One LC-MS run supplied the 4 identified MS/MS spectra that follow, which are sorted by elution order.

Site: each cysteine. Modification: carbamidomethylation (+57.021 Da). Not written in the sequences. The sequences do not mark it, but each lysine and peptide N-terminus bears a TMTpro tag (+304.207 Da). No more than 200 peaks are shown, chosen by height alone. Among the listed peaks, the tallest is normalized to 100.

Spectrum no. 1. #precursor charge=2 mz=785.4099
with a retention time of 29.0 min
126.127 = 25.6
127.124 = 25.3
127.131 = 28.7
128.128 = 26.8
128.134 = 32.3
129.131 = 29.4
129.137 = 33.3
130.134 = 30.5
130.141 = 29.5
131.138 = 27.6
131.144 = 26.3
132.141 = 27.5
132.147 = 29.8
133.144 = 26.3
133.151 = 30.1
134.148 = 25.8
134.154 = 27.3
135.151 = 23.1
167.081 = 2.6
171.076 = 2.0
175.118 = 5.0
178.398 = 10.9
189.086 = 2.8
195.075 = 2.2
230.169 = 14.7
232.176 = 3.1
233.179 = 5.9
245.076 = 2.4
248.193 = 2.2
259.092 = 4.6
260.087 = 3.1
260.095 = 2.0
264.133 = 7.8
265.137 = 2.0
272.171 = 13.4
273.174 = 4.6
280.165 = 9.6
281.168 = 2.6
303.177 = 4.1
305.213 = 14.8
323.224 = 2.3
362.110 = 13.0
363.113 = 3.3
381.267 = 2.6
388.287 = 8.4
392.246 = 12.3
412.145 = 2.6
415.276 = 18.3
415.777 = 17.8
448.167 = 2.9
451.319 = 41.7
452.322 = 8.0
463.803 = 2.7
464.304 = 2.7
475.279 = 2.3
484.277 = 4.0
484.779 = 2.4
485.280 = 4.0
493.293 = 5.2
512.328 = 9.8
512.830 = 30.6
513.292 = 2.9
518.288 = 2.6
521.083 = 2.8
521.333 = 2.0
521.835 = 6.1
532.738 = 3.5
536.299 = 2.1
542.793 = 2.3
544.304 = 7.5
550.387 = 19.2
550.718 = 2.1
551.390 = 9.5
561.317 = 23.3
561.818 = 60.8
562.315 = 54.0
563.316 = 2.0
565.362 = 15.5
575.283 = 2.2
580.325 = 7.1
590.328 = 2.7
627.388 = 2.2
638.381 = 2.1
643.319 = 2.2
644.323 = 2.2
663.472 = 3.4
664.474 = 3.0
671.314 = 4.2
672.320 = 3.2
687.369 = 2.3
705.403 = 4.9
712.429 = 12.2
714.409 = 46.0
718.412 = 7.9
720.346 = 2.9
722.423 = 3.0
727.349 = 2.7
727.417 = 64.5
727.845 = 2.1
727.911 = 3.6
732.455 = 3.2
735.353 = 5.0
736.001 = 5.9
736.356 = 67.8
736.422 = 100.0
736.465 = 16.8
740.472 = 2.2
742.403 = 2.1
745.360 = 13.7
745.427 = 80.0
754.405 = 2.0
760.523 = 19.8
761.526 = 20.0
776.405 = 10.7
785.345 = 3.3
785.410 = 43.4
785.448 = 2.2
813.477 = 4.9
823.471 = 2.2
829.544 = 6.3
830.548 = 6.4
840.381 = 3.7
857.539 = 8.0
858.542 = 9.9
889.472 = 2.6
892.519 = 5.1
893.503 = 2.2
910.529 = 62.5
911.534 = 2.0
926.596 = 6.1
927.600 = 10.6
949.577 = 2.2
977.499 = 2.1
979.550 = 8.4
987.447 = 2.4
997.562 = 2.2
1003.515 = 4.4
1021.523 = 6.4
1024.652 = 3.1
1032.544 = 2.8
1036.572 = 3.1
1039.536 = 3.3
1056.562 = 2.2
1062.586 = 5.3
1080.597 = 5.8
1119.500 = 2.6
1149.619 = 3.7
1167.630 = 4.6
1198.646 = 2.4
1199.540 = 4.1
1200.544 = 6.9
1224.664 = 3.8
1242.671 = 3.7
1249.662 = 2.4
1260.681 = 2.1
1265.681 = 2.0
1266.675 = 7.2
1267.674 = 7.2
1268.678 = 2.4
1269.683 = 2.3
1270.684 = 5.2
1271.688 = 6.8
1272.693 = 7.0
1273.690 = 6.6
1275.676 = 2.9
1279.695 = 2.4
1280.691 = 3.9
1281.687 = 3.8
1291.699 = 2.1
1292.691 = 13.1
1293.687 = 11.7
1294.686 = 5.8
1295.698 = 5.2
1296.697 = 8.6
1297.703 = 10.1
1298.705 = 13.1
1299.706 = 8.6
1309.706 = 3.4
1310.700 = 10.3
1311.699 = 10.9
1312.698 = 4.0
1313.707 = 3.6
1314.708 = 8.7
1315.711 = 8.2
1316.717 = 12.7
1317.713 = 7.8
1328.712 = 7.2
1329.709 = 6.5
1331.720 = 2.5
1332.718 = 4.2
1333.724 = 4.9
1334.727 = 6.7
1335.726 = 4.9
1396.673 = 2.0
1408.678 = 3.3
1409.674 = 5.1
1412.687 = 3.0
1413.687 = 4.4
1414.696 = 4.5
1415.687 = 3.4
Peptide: STS[Phospho]PTFNK, very strong, 99%
Modifications: phosphorylation on S3
Matched intensity: 41%
Backbone bonds with an ion: 7 of 7
Marked peaks: y(1) (451.319), y(2) (565.362), y(3) (712.429), y(4) (813.477), y(5) (910.529), b(1) (392.246), b(2) (493.293), b(7) (1119.500), y(5)-H2O (892.519), y(5)-NH3 (893.503), y(6)-H3PO4 (979.550), y(7)-H3PO4 (1080.597), b(2)-H2O (475.279), b(5)-H2O (840.381), b(6)-H2O (987.447), b(7)-H3PO4 (1021.523), p-H3PO4(2+) (736.422), p-H2O(2+) (776.405), p(2+) (785.410), tag ion (305.213), reporter ion (126.127), reporter ion (127.124), reporter ion (127.131), reporter ion (128.128), reporter ion (128.134), reporter ion (129.131), reporter ion (129.137), reporter ion (130.134), reporter ion (130.141), reporter ion (131.138), reporter ion (131.144), reporter ion (132.141), reporter ion (132.147), reporter ion (133.144), reporter ion (133.151), reporter ion (134.148), reporter ion (134.154), reporter ion (135.151), y(1)+i (452.322), y(5)+i (911.534)

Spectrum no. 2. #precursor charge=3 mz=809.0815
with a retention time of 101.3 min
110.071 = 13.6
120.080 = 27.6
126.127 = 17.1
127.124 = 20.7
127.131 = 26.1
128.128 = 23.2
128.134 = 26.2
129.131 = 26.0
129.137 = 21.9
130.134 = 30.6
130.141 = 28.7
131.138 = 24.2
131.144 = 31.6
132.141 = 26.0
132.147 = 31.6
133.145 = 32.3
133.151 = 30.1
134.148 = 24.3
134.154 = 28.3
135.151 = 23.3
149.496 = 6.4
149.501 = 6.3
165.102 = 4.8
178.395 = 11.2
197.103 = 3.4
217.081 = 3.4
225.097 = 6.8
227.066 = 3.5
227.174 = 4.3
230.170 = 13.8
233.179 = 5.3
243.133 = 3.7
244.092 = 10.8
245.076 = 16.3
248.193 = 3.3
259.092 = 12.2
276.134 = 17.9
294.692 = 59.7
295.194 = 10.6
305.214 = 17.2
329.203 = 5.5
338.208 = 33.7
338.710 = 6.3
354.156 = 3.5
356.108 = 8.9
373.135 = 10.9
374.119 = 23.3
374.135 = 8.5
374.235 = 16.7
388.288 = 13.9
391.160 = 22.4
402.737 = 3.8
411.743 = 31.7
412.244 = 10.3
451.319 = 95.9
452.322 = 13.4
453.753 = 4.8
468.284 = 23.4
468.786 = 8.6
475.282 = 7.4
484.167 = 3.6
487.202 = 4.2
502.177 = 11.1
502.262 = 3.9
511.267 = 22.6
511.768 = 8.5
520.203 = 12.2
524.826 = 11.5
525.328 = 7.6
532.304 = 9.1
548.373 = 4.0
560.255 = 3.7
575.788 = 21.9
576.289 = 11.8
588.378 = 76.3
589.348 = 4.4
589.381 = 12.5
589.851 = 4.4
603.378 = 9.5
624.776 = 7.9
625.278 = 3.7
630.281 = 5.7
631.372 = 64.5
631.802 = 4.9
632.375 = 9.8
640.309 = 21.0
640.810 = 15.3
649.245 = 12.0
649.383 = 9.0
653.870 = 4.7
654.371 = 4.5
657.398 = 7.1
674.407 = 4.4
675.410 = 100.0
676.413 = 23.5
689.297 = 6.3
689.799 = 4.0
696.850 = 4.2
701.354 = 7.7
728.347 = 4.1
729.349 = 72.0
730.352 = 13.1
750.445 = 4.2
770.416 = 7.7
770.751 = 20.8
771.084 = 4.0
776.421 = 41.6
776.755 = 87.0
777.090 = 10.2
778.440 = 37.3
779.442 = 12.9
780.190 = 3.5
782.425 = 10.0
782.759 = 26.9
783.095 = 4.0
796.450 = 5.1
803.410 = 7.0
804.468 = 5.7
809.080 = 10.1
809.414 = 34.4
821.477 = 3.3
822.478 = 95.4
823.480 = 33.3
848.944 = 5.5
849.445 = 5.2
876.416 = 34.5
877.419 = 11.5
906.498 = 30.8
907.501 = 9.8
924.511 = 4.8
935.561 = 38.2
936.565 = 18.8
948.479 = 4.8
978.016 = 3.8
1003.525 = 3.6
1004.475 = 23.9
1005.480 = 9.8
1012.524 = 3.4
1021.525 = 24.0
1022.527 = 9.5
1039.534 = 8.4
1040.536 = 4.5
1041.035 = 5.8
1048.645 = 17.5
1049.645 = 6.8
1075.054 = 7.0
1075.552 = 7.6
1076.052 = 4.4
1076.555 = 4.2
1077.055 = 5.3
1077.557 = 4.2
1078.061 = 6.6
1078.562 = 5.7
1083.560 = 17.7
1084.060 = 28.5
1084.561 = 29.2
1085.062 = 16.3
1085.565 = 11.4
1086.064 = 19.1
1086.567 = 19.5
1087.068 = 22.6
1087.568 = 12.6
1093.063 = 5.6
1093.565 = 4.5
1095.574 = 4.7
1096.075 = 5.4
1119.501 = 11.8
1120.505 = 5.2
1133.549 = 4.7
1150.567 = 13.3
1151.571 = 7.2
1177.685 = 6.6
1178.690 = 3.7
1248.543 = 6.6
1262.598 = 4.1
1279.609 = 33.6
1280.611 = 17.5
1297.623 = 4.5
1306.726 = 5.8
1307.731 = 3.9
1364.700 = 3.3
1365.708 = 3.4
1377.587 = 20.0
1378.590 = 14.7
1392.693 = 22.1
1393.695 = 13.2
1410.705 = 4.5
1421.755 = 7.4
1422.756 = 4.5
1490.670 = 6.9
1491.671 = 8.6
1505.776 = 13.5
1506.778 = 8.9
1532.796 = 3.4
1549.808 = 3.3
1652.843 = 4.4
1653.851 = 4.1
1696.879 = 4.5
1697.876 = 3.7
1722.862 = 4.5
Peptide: S[Phospho]TGVFQDEELLFSHK, very strong, 99%
Modifications: phosphorylation on S1
Matched intensity: 76%
Backbone bonds with an ion: 12 of 14
Marked peaks: y(1) (451.319), y(2) (588.378), y(2)(2+) (294.692), y(3) (675.410), y(3)(2+) (338.208), y(4) (822.478), y(4)(2+) (411.743), y(5) (935.561), y(5)(2+) (468.284), y(6) (1048.645), y(6)(2+) (524.826), y(7) (1177.685), y(7)(2+) (589.348), y(8) (1306.726), y(8)(2+) (653.870), y(9) (1421.755), y(10) (1549.808), y(11) (1696.879), y(11)(2+) (848.944), b(3) (630.281), b(4) (729.349), b(5) (876.416), b(6) (1004.475), b(7) (1119.501), b(8) (1248.543), b(9) (1377.587), b(10) (1490.670), y(3)-H2O (657.398), y(3)-H2O(2+) (329.203), y(4)-H2O (804.468), y(4)-H2O(2+) (402.737), y(10)-NH3 (1532.796), b(2)-H3PO4 (475.282), b(3)-H3PO4 (532.304), b(4)-H3PO4 (631.372), b(5)-H3PO4 (778.440), b(6)-H3PO4 (906.498), b(7)-H3PO4 (1021.525), b(8)-H3PO4 (1150.567), b(9)-H3PO4 (1279.609), b(10)-H3PO4 (1392.693), b(11)-H3PO4 (1505.776), b(12)-H3PO4 (1652.843), a(4) (701.354), p-H3PO4(3+) (776.421), p-NH3(3+) (803.410), p(3+) (809.080), int(SH-CO) (197.103), int(DE-CO) (217.081), int(SH) (225.097), int(DE-H2O) (227.066), int(LL) (227.174), int(EL) (243.133), int(QD) (244.092), int(DE) (245.076), int(EE) (259.092), int(FQ) (276.134), int(DEE-H2O) (356.108), int(QDE) (373.135), int(DEE) (374.119), int(FQD) (391.160), int(DEEL) (487.202), int(QDEE) (502.177), int(FQDE) (520.203), imm H (110.071), imm F (120.080), tag ion (305.214), reporter ion (126.127), reporter ion (127.124), reporter ion (127.131), reporter ion (128.128), reporter ion (128.134), reporter ion (129.131), reporter ion (129.137), reporter ion (130.134), reporter ion (130.141), reporter ion (131.138), reporter ion (131.144), reporter ion (132.141), reporter ion (132.147), reporter ion (133.145), reporter ion (133.151), reporter ion (134.148), reporter ion (134.154), reporter ion (135.151), y(2)(2+)+i (295.194), y(3)(2+)+i (338.710), y(4)(2+)+i (412.244), y(1)+i (452.322), y(5)(2+)+i (468.786), y(6)(2+)+i (525.328), y(2)+i (589.381), y(7)(2+)+i (589.851), b(4)-H3PO4+i (632.375), y(8)(2+)+i (654.371), y(3)+i (676.413), b(4)+i (730.352), p-H3PO4(3+)+i (776.755), p-H3PO4(3+)+2i (777.090), b(5)-H3PO4+i (779.442), y(4)+i (823.480), y(11)(2+)+i (849.445), b(5)+i (877.419), b(6)-H3PO4+i (907.501), y(5)+i (936.565), b(6)+i (1005.480), b(7)-H3PO4+i (1022.527), y(6)+i (1049.645), b(7)+i (1120.505), b(8)-H3PO4+i (1151.571), y(7)+i (1178.690), b(9)-H3PO4+i (1280.611), y(8)+i (1307.731), b(9)+i (1378.590), b(10)-H3PO4+i (1393.695), y(9)+i (1422.756), b(10)+i (1491.671), b(11)-H3PO4+i (1506.778), b(12)-H3PO4+i (1653.851), y(11)+i (1697.876)

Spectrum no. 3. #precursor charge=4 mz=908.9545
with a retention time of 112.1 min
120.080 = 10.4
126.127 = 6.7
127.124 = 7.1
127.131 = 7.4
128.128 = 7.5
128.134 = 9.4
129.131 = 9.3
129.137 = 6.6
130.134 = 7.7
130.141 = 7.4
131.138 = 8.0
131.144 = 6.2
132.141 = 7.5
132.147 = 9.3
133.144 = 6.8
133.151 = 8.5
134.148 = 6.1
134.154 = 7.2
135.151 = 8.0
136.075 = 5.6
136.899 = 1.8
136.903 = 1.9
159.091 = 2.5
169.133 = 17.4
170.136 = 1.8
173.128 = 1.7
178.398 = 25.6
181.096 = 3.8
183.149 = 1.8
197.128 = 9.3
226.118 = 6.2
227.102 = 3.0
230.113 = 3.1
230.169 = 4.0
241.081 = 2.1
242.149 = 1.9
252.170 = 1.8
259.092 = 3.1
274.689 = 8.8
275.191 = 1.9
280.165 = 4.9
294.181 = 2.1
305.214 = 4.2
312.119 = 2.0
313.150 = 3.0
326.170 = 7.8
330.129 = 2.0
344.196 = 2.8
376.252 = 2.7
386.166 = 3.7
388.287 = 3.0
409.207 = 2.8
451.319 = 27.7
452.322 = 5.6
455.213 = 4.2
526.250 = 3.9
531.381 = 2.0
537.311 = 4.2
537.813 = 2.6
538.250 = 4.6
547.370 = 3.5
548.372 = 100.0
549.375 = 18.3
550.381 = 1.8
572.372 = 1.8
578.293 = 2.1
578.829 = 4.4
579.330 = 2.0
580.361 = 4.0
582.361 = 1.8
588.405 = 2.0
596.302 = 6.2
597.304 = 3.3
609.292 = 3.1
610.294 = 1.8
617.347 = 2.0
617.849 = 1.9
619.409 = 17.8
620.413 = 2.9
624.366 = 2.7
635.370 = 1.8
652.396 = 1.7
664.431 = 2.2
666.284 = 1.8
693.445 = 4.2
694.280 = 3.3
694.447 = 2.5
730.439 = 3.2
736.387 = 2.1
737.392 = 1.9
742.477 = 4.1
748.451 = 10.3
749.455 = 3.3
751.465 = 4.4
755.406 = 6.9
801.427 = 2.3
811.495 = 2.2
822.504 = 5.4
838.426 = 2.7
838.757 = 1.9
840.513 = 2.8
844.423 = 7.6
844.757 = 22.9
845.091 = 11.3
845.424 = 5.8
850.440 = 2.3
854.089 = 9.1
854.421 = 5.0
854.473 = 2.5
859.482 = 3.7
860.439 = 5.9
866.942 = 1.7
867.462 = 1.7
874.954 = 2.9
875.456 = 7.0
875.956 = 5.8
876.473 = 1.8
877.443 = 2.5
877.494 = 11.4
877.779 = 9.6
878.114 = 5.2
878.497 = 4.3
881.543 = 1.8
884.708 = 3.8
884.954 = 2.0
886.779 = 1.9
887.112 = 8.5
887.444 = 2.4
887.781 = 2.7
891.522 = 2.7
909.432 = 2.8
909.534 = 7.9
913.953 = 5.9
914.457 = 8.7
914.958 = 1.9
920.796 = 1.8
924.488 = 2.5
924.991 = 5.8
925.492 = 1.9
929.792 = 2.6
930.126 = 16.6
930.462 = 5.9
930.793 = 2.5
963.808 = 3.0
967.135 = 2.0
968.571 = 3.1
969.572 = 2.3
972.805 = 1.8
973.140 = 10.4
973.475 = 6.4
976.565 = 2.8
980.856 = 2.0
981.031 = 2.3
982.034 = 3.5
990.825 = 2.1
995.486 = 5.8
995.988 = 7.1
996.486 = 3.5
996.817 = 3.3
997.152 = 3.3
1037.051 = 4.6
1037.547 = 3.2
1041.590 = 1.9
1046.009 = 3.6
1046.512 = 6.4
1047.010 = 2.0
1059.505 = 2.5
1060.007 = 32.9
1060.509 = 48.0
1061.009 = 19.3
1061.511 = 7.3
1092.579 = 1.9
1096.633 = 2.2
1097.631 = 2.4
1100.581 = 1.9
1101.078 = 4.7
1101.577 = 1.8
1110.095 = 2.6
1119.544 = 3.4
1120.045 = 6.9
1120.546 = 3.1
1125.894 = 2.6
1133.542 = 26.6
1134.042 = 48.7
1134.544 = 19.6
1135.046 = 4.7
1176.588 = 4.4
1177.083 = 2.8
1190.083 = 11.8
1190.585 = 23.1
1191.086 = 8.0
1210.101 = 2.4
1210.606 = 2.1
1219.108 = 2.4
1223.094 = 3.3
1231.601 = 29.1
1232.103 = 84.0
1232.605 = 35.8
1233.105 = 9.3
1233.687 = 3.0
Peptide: ATFMVGSYGPRPEEYEFLT[Phospho]PVEEAPK, very strong, 99%
Modifications: phosphorylation on T19
Matched intensity: 54%
Backbone bonds with an ion: 17 of 25
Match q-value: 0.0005
Marked peaks: y(1) (451.319), y(2) (548.372), y(2)(2+) (274.689), y(3) (619.409), y(4) (748.451), y(5) (877.494), y(6) (976.565), y(7)(2+) (537.311), b(1) (376.252), b(3) (624.366), b(4) (755.406), b(5) (854.473), b(11)(2+) (736.387), b(14)(2+) (913.953), b(15)(2+) (995.486), b(16)(2+) (1060.007), b(17)(2+) (1133.542), b(18)(2+) (1190.083), y(4)-H2O (730.439), y(5)-H2O (859.482), y(8)-H3PO4(2+) (578.829), y(9)-H3PO4(2+) (635.370), b(19)-H3PO4(2+) (1231.601), int(EEA-H2O) (312.119), int(PVE) (326.170), int(EEA) (330.129), int(PVEE) (455.213), int(PVEEA) (526.250), imm F (120.080), imm Y (136.075), tag ion (305.214), reporter ion (126.127), reporter ion (127.124), reporter ion (127.131), reporter ion (128.128), reporter ion (128.134), reporter ion (129.131), reporter ion (129.137), reporter ion (130.134), reporter ion (130.141), reporter ion (131.138), reporter ion (131.144), reporter ion (132.141), reporter ion (132.147), reporter ion (133.144), reporter ion (133.151), reporter ion (134.148), reporter ion (134.154), reporter ion (135.151), y(2)(2+)+i (275.191), y(1)+i (452.322), y(7)(2+)+i (537.813), y(2)+i (549.375), y(2)+2i (550.381), y(8)-H3PO4(2+)+i (579.330), y(3)+i (620.413), y(4)+i (749.455), y(5)+i (878.497), b(14)(2+)+i (914.457), b(14)(2+)+2i (914.958), b(15)(2+)+i (995.988), b(15)(2+)+2i (996.486), b(16)(2+)+i (1060.509), b(16)(2+)+2i (1061.009), b(16)(2+)+3i (1061.511), b(17)(2+)+i (1134.042), b(17)(2+)+2i (1134.544), b(17)(2+)+3i (1135.046), b(18)(2+)+i (1190.585), b(18)(2+)+2i (1191.086)

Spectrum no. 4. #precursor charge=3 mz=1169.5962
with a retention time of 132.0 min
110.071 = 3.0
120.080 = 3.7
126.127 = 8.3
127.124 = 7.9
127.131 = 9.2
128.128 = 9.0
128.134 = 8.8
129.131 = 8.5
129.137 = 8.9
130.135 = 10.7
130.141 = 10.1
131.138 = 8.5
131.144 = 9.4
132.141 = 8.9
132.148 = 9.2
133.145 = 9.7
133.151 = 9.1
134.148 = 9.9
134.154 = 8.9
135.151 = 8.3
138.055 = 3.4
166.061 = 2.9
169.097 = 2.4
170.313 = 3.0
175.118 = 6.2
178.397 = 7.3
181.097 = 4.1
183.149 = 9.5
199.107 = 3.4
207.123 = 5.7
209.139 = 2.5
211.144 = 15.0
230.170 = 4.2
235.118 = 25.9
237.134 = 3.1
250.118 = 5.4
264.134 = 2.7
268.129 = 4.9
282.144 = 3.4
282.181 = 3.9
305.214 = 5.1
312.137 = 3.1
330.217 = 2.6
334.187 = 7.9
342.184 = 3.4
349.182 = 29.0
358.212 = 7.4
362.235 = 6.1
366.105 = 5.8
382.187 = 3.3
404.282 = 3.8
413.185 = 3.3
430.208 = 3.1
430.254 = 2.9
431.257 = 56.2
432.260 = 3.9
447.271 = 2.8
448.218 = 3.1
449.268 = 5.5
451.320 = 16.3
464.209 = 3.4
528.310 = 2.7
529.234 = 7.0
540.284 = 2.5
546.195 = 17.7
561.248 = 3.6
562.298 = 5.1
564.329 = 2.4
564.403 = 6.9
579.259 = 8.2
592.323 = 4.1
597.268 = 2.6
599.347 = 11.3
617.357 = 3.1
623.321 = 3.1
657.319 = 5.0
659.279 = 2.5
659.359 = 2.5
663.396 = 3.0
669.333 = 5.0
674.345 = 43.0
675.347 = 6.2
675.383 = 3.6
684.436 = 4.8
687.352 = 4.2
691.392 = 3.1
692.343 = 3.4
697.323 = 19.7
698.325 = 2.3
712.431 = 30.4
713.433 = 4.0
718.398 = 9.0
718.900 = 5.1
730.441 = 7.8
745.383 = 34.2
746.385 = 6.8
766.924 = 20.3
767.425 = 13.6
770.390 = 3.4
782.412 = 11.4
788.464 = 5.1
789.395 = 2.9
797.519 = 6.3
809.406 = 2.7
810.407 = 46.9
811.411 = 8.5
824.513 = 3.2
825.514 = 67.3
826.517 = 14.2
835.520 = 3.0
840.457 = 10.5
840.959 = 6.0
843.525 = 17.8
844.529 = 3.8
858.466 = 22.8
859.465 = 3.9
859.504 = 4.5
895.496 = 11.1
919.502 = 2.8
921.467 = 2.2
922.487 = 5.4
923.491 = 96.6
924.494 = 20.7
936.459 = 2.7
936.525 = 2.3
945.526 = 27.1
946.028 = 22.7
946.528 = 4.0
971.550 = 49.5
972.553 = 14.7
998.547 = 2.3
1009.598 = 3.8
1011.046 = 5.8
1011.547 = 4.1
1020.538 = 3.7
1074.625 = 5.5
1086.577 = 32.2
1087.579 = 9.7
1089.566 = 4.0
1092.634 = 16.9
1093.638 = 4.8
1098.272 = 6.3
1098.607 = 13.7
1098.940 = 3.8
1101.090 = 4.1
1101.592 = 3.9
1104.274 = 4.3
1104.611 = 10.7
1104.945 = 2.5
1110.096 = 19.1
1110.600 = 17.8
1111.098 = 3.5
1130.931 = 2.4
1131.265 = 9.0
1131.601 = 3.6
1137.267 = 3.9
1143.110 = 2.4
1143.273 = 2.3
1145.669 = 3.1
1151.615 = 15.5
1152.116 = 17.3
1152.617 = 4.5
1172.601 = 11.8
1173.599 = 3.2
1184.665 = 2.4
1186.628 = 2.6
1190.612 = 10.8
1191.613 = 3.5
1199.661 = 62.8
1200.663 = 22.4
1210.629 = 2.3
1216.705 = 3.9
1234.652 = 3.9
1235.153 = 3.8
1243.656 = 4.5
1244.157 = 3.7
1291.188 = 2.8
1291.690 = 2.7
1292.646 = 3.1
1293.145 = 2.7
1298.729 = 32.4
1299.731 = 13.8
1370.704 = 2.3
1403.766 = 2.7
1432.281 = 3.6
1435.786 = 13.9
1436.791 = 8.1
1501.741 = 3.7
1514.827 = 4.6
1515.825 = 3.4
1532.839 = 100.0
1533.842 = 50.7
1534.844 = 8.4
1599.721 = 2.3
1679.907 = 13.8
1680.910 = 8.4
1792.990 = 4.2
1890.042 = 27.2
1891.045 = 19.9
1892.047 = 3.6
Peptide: GS[Phospho]PALLPST[Phospho]PTMPLFPHVLDLLAPLDSSR, strong, 95%
Modifications: phosphorylation on S2 and phosphorylation on T9
Matched intensity: 82%
Backbone bonds with an ion: 23 of 28
Marked peaks: y(1) (175.118), y(3) (349.182), y(4) (464.209), y(6) (674.345), y(7) (745.383), y(8) (858.466), y(9) (971.550), y(10) (1086.577), y(11) (1199.661), y(12) (1298.729), y(13) (1435.786), y(13)(2+) (718.398), y(14) (1532.839), y(14)(2+) (766.924), y(15) (1679.907), y(15)(2+) (840.457), y(16) (1792.990), y(17) (1890.042), y(17)(2+) (945.526), y(18)(2+) (1011.046), y(20)(2+) (1110.096), y(23)(2+) (1292.646), b(1) (362.235), b(2) (529.234), b(4) (697.323), b(5) (810.407), b(6) (923.491), b(7) (1020.538), y(6)-NH3 (657.319), y(14)-H2O (1514.827), y(17)-H2O(2+) (936.525), y(20)-H2O(2+) (1101.090), y(21)-H3PO4(2+) (1151.615), y(23)-H3PO4(2+) (1243.656), b(2)-H3PO4 (431.257), b(3)-H3PO4 (528.310), b(4)-H3PO4 (599.347), b(5)-H3PO4 (712.431), b(6)-H3PO4 (825.514), b(8)-H3PO4 (1009.598), b(8)-H2O (1089.566), b(9)-H3PO4 (1190.612), b(12)-H2O (1599.721), a(5) (782.412), a(6) (895.496), int(PA) (169.097), int(PT-H2O) (181.097), int(LP-CO) (183.149), int(PT) (199.107), int(PH-CO) (207.123), int(HV-CO) (209.139), int(LP) (211.144), int(PH) (235.118), int(HV) (237.134), int(PAL) (282.181), int(PHV) (334.187), int(MPL) (342.184), int(PLF) (358.212), int(PST[Phospho]) (366.105), int(FPH) (382.187), int(PHVL) (447.271), int(PTMPL) (540.284), int(PHVLD) (562.298), int(PLFPH) (592.323), int(PHVLDL) (675.383), int(PTMPLF) (687.352), int(PLFPHV) (691.392), imm H (110.071), imm F (120.080), tag ion (305.214), reporter ion (126.127), reporter ion (127.124), reporter ion (127.131), reporter ion (128.128), reporter ion (128.134), reporter ion (129.131), reporter ion (129.137), reporter ion (130.135), reporter ion (130.141), reporter ion (131.138), reporter ion (131.144), reporter ion (132.141), reporter ion (132.148), reporter ion (133.145), reporter ion (133.151), reporter ion (134.148), reporter ion (134.154), reporter ion (135.151), b(2)-H3PO4+i (432.260), y(6)+i (675.347), b(4)+i (698.325), b(5)-H3PO4+i (713.433), y(13)(2+)+i (718.900), y(7)+i (746.385), y(14)(2+)+i (767.425), b(5)+i (811.411), b(6)-H3PO4+i (826.517), y(15)(2+)+i (840.959), y(8)+i (859.465), b(6)+i (924.494), y(17)(2+)+i (946.028), y(17)(2+)+2i (946.528), y(9)+i (972.553), y(18)(2+)+i (1011.547), y(10)+i (1087.579), y(20)-H2O(2+)+i (1101.592), y(20)(2+)+i (1110.600), y(20)(2+)+2i (1111.098), y(21)-H3PO4(2+)+i (1152.116), y(21)-H3PO4(2+)+2i (1152.617), b(9)-H3PO4+i (1191.613), y(11)+i (1200.663), y(23)-H3PO4(2+)+i (1244.157), y(23)(2+)+i (1293.145), y(12)+i (1299.731), y(13)+i (1436.791), y(14)-H2O+i (1515.825), y(14)+i (1533.842), y(14)+2i (1534.844), y(15)+i (1680.910), y(17)+i (1891.045), y(17)+2i (1892.047)

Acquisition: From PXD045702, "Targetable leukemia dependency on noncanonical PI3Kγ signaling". Species sampled: Homo sapiens. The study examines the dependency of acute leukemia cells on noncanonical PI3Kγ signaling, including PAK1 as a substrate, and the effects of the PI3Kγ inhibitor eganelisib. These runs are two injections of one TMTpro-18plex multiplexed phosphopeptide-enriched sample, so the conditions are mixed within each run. Digestion: trypsin. Spectra were acquired by HCD fragmentation; the instrument was Orbitrap Fusion Lumos.